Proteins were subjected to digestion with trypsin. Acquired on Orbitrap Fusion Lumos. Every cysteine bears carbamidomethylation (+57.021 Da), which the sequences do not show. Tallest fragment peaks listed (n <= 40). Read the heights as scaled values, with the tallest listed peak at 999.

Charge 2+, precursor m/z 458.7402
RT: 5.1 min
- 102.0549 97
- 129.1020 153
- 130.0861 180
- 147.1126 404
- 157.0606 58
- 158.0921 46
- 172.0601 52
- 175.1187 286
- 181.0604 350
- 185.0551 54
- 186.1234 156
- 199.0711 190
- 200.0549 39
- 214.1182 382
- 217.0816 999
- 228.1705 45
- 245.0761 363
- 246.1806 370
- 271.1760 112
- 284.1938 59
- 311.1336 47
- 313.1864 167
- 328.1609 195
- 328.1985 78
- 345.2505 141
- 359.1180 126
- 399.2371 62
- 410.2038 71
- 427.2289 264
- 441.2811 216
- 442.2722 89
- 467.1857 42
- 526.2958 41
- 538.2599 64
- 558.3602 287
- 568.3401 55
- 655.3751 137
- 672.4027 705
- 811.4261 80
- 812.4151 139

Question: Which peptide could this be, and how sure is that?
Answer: DENVNVVK (secure, 99%)

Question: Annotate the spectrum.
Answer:
217.0816: a2
672.4027: y6
147.1126: y1
214.1182: int NV
246.1806: y2
245.0761: b2
558.3602: y5
427.2289: int NVNV
441.2811: y4-H2O
328.1609: int NVN
130.0861: y1-NH3
313.1864: int VNV
186.1234: int NV-CO
129.1020: y1-H2O
345.2505: y3
655.3751: y6-NH3
359.1180: b3
102.0549: Imm-E
228.1705: y2-H2O

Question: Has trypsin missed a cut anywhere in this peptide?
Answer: The peptide contains none.

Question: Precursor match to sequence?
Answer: Expected m/z 458.7404; deviation -0.3 ppm.

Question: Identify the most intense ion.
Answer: That peak, m/z 217.0816, is a2: the first 2 residues (DE), charge 1+, minus CO.